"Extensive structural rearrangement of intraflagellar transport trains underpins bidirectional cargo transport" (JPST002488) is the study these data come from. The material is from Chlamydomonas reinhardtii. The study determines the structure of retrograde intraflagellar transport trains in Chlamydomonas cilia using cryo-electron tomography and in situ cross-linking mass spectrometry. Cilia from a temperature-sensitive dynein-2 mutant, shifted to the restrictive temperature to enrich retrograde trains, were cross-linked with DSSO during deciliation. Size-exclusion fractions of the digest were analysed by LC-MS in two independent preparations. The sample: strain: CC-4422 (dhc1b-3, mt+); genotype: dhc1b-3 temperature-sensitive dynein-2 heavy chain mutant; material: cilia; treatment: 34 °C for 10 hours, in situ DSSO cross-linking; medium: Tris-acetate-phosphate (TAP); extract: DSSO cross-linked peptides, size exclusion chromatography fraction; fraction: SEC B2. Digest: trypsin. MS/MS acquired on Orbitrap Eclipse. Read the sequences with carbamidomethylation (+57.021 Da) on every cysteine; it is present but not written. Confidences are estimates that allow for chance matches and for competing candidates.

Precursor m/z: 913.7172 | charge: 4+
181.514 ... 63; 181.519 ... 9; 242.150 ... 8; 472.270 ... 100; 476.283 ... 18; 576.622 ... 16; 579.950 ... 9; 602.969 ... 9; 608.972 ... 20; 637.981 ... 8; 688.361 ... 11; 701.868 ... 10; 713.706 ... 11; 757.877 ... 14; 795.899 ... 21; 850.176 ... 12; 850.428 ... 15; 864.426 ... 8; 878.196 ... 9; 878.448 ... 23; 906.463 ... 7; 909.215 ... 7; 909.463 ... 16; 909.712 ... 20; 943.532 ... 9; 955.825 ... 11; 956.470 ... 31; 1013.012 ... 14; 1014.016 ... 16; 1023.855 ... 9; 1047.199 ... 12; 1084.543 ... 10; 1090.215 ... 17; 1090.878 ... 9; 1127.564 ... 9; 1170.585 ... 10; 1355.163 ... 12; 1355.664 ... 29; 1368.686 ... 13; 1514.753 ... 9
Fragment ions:
242.150 → internal LQ
472.270 → y(8)^2
476.283 → y(4)
576.622 → y(16)^3
608.972 → y(17)^3
637.981 → y(18)^3
688.361 → y(6)
701.868 → y(13)^2
757.877 → b(15)^2
795.899 → y(15)^2
864.426 → y(16)^2
878.196 → y(33)^4
878.448 → y(33)^4 13C
909.215 → parent-H2O^4
909.463 → parent-NH3^4
909.712 → parent-NH3^4 13C
943.532 → y(8)
956.470 → y(18)^2
1013.012 → y(19)^2
1047.199 → y(30)^3
1090.215 → y(31)^3
1170.585 → y(22)^2
1355.163 → b(27)^2
1355.664 → b(27)^2 13C
1368.686 → y(26)^2
1514.753 → b(15)
Ranked matches:
1. AALQEAGFKPGELSDLLSPHGMGLSSDVRPDTISR [0.90]
Molecular formula: C157H255N45O53S | Monoisotopic mass: 3650.8363 Da | Precursor error: +0.9 ppm | Intensity explained: 70% | Cleavages seen: 15 of 34 | Organism: Chlamydomonas reinhardtii | Observed mass: 3650.840 Da